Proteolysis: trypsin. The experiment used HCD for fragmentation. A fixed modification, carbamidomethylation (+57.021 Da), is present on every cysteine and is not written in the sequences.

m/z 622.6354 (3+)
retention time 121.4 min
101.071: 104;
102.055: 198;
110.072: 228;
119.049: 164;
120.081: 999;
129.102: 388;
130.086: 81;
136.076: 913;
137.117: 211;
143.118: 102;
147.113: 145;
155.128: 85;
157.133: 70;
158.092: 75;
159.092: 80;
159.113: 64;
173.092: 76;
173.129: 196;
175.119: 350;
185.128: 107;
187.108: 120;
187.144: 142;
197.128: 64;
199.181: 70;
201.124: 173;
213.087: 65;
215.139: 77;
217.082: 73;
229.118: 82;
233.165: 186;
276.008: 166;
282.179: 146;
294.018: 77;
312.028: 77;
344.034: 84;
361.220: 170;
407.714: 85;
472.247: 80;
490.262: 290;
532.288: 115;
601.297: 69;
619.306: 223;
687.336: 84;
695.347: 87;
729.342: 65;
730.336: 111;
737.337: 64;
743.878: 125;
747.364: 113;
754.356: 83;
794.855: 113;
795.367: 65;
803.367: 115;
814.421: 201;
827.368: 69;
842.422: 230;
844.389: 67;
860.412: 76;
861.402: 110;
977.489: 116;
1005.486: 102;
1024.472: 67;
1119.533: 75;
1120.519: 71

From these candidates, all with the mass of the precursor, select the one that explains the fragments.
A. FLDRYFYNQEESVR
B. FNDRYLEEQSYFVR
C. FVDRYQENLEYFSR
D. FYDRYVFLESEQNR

Which one? A, FLDRYFYNQEESVR.

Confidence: 0.99
Assignments:
* 175.119 = y1
* 361.220 = y3
* 490.262 = y4
* 619.306 = y5
* 747.364 = y6
* 861.402 = y7
* 1024.472 = y8
* 803.367 = y12++
* 532.288 = b4
* 695.347 = b5
* 842.422 = b6
* 1005.486 = b7
* 1119.533 = b8
* 158.092 = y1-NH3
* 472.247 = y4-H2O
* 601.297 = y5-H2O
* 730.336 = y6-NH3
* 844.389 = y7-NH3
* 737.337 = y11-NH3++
* 794.855 = y12-NH3++
* 233.165 = a2
* 814.421 = a6
* 977.489 = a7
* 159.113 = int SV-CO
* 187.108 = int SV
* 201.124 = int LD-CO
* 217.082 = int ES
* 229.118 = int LD
* 101.071 = Imm-Q
* 102.055 = Imm-E
* 120.081 = Imm-F
* 136.076 = Imm-Y